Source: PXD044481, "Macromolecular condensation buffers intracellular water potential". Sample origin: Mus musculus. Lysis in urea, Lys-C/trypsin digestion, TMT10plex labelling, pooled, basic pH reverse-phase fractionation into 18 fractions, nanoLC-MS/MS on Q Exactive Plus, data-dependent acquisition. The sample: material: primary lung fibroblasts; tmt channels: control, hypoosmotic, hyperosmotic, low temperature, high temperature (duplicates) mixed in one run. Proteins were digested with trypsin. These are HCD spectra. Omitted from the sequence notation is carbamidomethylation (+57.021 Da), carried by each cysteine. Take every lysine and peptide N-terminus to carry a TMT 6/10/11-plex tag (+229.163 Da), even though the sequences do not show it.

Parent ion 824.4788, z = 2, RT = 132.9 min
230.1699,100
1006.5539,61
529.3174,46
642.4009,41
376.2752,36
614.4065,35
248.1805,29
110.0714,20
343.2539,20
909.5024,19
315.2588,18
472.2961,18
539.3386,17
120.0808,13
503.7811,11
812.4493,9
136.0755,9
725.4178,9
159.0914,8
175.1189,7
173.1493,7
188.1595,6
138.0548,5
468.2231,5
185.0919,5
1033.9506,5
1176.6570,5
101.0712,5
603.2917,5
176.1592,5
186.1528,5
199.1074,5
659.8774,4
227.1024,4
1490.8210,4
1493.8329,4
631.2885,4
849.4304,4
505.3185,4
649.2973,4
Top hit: IEGLPPSWYK
Probability correct: 99%
Mods: only the fixed ones
Elemental formula: C74[13C]8H124N14[15N]2O19
Explained intensity: 77%
Bond coverage: 9 of 9
Protein match: Polyglutamine-binding protein 1 (Pqbp1, Q91VJ5)
Position in protein: 45-54
Species: Mus musculus
Precursor neutral mass: 1646.943 Da
Residues the ladder does not order: none
Explained peaks:
- 136.0755: imm(Y)
- 159.0914: imm(W)
- 185.0919: PS internal
- 230.1699: whole tag
- 315.2588: a1+
- 343.2539: b1+
- 376.2752: y1+
- 468.2231: PPSW internal
- 472.2961: b2+
- 503.7811: y6++
- 529.3174: b3+
- 539.3386: y2+
- 614.4065: a4+
- 631.2885: PPSWY internal
- 642.4009: b4+
- 725.4178: y3+
- 812.4493: y4+
- 909.5024: y5+
- 1006.5539: y6+
- 1176.6570: y8+